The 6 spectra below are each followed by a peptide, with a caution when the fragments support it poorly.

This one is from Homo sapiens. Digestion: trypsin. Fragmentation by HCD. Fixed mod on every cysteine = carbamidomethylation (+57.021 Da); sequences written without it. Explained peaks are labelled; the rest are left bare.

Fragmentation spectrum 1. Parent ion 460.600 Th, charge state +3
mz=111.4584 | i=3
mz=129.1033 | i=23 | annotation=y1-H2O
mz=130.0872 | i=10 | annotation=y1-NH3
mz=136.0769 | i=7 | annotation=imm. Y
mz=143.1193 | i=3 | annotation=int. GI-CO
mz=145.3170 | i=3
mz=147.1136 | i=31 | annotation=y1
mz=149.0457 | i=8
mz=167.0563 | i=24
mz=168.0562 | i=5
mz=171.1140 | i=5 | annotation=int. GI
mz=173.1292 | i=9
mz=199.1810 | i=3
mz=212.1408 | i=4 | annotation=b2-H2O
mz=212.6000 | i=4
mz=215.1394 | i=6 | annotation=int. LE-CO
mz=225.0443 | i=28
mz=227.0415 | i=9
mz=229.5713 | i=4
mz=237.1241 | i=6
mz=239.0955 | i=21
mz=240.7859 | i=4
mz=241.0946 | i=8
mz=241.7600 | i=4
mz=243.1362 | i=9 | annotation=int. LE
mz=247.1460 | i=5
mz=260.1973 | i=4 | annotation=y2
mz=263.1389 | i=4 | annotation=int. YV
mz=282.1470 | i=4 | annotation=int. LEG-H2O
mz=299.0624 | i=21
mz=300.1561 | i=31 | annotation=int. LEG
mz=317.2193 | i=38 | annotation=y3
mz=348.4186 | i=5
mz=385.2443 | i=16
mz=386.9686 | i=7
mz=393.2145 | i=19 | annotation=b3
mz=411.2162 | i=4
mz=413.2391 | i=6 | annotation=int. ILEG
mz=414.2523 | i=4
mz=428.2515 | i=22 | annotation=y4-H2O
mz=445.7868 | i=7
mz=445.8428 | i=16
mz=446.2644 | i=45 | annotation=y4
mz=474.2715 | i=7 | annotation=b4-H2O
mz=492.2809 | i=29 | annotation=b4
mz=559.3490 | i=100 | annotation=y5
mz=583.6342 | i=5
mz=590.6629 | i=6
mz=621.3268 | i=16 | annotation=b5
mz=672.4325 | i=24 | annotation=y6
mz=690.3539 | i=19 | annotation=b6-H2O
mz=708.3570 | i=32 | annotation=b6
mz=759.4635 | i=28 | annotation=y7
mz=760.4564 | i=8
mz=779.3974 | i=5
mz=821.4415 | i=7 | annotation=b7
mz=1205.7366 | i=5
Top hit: KTYVESILEGIK [0.99]
Modified residues: none

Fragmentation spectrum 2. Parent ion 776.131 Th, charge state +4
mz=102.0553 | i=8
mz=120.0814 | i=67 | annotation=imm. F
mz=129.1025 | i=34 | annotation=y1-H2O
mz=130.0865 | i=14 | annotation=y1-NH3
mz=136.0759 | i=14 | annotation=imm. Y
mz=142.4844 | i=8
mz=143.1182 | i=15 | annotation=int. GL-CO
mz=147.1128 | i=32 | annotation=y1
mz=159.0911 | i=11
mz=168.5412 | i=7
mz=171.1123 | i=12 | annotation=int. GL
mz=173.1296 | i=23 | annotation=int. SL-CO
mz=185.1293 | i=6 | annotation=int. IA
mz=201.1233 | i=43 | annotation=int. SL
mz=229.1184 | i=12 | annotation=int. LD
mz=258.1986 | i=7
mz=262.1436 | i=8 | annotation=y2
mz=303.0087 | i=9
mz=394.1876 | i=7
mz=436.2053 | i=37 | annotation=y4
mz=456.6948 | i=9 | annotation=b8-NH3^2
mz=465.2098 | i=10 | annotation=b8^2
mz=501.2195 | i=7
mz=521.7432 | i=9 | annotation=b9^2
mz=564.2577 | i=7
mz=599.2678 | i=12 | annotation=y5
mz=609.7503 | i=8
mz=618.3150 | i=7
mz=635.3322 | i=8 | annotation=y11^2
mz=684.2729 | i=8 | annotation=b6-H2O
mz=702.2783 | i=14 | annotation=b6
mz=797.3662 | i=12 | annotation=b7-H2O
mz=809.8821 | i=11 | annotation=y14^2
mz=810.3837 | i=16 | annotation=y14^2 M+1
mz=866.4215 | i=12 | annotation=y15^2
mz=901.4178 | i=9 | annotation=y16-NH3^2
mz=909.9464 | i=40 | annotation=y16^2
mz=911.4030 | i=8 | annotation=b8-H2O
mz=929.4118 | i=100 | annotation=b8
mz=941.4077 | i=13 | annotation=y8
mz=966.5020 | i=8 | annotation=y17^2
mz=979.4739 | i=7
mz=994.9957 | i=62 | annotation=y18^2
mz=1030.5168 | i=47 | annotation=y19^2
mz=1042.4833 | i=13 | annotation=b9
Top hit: FDHTNSLNIAGLSLDFSSKLDNIYSSDK [0.99]
Modified residues: none

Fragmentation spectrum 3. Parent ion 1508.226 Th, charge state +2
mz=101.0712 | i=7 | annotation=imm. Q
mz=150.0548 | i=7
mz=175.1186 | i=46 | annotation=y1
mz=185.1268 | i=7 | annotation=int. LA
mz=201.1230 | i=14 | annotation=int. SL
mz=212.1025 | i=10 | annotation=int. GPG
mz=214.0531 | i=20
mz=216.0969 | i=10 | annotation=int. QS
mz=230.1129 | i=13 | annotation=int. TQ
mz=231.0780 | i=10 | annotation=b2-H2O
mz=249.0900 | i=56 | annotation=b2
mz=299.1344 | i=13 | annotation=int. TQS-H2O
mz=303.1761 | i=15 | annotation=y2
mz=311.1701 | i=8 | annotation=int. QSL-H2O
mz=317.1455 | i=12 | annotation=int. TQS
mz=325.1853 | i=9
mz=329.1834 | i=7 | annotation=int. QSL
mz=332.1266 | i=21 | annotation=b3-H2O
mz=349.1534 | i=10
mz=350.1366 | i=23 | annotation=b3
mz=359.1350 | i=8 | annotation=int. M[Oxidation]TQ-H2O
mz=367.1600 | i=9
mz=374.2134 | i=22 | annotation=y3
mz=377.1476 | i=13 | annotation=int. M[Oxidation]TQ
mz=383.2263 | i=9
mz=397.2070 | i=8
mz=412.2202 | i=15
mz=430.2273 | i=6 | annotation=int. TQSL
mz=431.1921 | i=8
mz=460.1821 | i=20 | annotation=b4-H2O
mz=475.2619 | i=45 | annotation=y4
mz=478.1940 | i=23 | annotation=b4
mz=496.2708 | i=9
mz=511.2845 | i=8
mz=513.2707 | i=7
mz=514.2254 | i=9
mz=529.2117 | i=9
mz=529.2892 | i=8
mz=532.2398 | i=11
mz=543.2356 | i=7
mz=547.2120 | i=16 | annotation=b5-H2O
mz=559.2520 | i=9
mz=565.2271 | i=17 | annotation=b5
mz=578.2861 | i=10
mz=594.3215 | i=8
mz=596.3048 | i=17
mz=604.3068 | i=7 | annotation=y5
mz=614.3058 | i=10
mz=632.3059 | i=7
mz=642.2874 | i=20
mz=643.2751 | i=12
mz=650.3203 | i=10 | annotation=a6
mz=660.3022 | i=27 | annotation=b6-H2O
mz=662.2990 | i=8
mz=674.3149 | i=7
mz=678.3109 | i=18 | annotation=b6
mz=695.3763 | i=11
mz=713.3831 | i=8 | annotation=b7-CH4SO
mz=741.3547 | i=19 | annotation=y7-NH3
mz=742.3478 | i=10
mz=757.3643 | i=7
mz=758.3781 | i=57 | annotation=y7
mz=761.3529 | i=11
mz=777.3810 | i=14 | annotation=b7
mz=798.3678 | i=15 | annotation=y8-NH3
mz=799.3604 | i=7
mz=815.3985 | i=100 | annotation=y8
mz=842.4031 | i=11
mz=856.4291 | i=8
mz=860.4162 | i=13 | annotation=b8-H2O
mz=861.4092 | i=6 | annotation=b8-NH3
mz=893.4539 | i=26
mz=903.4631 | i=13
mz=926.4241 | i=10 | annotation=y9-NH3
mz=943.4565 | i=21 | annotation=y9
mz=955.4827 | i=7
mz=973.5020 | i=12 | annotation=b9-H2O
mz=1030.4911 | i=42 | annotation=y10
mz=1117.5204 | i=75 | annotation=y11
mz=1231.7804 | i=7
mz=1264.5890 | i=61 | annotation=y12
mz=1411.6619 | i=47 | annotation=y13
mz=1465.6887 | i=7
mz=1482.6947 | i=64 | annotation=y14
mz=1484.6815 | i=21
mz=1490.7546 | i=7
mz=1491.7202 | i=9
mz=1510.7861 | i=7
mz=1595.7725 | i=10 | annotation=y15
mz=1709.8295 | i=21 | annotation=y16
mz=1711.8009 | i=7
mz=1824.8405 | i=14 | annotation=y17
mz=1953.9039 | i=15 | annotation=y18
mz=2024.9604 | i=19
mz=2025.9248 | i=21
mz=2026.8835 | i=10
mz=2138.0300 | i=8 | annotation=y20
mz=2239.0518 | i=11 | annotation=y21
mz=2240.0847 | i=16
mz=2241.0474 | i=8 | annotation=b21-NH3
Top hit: TM[Oxidation]TQSLVTLAEDNIAFFSSQGPGETAQR [0.99]
Modified residues: oxidation on M2

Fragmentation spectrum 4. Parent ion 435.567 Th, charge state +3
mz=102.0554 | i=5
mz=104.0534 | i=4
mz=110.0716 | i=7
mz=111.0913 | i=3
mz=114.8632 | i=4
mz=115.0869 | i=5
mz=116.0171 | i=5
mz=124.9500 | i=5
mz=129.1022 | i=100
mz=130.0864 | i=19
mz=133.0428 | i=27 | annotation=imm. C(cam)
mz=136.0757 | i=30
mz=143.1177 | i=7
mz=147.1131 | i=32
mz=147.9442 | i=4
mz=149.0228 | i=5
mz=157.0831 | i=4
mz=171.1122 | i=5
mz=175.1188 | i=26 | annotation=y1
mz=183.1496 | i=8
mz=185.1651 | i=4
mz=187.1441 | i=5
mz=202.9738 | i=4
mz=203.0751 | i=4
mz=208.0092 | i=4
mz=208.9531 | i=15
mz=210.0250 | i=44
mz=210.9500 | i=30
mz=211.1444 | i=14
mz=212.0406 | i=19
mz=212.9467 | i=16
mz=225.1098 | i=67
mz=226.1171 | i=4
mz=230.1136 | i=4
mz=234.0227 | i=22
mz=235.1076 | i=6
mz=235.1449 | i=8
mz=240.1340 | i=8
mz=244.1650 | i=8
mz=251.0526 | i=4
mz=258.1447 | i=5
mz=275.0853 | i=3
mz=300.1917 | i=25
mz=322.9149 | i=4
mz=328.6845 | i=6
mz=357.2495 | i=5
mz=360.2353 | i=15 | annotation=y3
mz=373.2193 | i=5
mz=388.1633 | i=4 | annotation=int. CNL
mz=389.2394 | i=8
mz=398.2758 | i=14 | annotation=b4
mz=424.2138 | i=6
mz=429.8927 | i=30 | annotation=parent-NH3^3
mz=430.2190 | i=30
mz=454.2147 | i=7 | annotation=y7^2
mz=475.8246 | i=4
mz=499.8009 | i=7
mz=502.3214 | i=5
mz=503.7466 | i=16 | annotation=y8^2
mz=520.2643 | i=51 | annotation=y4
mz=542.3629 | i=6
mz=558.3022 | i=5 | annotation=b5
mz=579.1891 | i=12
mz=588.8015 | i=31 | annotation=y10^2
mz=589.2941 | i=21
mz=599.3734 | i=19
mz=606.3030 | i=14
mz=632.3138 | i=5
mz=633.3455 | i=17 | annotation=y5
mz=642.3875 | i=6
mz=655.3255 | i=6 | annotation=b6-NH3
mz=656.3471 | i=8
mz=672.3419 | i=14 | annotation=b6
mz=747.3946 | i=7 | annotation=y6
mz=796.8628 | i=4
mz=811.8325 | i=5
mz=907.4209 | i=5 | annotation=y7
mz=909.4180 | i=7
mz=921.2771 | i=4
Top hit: KGIVCNLCGKR [0.90]
Modified residues: only the fixed ones

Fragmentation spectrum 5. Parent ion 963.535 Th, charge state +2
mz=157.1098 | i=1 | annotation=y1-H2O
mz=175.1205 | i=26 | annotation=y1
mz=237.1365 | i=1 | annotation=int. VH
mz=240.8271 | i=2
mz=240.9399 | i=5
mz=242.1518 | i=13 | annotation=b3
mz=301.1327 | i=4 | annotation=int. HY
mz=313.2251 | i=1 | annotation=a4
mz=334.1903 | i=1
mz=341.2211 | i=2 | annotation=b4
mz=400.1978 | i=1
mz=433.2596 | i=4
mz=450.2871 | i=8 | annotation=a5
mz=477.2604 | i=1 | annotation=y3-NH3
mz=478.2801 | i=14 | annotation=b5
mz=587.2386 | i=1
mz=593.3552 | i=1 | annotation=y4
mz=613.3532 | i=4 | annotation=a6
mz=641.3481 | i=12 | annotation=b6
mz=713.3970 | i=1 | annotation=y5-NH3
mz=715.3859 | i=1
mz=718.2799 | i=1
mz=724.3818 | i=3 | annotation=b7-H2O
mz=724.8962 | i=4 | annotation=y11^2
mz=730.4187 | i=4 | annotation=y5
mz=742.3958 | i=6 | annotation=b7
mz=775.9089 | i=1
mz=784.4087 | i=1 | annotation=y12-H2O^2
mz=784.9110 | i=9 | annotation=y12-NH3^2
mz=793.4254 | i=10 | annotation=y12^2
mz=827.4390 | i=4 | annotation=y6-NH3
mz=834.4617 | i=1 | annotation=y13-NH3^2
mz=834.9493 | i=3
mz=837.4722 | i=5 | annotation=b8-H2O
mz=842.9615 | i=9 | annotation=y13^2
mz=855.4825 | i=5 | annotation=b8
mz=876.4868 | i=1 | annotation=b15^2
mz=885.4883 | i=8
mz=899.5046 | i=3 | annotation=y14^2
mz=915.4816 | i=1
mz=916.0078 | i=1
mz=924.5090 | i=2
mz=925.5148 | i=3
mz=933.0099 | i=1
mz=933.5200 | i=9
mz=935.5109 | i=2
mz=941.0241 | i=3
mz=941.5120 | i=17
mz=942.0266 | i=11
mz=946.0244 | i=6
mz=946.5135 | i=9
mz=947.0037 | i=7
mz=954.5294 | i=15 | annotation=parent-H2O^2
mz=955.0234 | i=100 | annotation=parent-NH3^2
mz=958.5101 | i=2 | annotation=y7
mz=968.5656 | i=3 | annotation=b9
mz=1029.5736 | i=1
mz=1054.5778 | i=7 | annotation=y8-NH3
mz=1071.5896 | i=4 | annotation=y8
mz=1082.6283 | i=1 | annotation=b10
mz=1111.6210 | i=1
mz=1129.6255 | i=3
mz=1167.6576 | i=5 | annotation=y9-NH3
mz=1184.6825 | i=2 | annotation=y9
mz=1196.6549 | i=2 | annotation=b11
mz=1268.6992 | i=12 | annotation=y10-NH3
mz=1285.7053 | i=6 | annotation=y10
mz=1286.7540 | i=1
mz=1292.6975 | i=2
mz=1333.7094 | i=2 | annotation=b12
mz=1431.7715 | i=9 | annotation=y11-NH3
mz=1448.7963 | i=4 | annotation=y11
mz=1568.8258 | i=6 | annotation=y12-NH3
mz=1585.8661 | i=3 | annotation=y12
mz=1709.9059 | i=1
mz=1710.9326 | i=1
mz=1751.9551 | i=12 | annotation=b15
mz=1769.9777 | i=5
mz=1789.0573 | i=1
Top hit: GAIVHYTILNNHVYRR [0.99]
Modified residues: none

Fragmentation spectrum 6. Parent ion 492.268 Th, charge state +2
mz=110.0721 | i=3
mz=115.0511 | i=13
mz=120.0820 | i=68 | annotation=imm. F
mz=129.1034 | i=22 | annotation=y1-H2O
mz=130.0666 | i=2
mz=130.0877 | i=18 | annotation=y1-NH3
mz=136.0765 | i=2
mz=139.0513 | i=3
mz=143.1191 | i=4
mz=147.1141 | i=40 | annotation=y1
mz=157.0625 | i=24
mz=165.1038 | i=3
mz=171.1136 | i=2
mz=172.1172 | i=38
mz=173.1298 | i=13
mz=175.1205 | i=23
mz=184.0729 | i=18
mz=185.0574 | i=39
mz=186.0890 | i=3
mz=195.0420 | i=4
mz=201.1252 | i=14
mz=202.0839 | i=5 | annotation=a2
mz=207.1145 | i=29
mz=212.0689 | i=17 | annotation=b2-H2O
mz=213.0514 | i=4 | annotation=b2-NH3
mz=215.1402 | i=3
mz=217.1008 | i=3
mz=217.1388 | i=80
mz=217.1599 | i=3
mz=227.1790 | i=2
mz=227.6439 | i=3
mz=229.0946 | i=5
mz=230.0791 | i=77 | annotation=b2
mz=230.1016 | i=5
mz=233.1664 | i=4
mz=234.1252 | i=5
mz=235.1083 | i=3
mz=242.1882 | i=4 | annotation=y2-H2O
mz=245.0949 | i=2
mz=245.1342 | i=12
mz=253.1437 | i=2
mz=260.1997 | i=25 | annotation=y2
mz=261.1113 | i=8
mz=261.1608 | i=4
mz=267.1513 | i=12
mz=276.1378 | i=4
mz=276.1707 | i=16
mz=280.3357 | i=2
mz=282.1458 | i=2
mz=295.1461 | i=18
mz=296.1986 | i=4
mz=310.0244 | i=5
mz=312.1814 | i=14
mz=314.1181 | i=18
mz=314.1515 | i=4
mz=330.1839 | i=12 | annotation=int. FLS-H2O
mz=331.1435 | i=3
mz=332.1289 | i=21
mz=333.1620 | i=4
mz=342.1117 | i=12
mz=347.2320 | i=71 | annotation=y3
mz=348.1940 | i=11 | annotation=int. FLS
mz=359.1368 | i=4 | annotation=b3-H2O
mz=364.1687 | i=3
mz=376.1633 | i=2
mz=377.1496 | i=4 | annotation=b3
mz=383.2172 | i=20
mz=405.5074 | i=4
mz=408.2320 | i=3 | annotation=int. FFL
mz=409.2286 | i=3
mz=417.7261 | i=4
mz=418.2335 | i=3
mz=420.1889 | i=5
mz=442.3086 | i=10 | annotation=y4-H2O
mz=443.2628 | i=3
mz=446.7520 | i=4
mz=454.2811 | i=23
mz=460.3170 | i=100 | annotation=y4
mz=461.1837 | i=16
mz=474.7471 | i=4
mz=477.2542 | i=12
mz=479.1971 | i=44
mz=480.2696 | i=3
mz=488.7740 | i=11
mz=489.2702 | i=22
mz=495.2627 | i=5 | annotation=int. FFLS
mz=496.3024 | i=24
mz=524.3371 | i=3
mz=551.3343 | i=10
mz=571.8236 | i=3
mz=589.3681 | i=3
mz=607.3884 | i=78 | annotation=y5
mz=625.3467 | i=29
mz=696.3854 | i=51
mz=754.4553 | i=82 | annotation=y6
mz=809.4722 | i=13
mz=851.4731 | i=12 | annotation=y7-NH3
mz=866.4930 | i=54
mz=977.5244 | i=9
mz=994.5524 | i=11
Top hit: N[Deamidated]NFFLSLK [0.60]; or NN[Deamidated]FFLSLK [0.40]